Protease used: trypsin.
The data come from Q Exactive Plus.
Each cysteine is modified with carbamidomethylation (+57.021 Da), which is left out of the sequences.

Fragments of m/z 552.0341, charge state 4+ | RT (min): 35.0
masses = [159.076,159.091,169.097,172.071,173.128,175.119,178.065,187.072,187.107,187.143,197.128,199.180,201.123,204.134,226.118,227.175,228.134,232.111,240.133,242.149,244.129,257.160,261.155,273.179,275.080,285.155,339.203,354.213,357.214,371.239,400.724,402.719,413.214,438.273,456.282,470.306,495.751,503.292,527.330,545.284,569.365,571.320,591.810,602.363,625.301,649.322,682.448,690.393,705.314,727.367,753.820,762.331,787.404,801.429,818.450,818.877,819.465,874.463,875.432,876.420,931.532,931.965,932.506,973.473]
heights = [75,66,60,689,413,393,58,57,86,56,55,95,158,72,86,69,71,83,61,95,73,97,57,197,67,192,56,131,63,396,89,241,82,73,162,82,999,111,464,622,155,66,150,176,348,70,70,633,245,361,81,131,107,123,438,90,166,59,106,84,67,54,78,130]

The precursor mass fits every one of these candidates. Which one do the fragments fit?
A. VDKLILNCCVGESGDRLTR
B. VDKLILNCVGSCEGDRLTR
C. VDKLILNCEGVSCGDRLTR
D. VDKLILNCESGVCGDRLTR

Best fit: A
A count of matched b and y ions gives 13 for A, 11 for B, 11 for C and 11 for D.

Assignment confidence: almost certain, 99%
Matched peaks:
159.076	internal-GE-CO
175.119	y1
187.072	internal-GE
187.107	a2
199.180	internal-LI-CO
227.175	internal-LI
228.134	internal-LN
244.129	internal-DK
273.179	y4 2+
275.080	internal-NC
357.214	internal-DKL
371.239	y3-H2O
402.719	y7 2+
438.273	b4-H2O
456.282	b4
495.751	y9 2+
545.284	y10 2+
569.365	b5
625.301	y11 2+
682.448	b6
705.314	y12 2+
753.820	y13-NH3 2+
762.331	y13 2+
787.404	y7-NH3
818.877	y14 2+
931.965	y16 2+
973.473	y9-NH3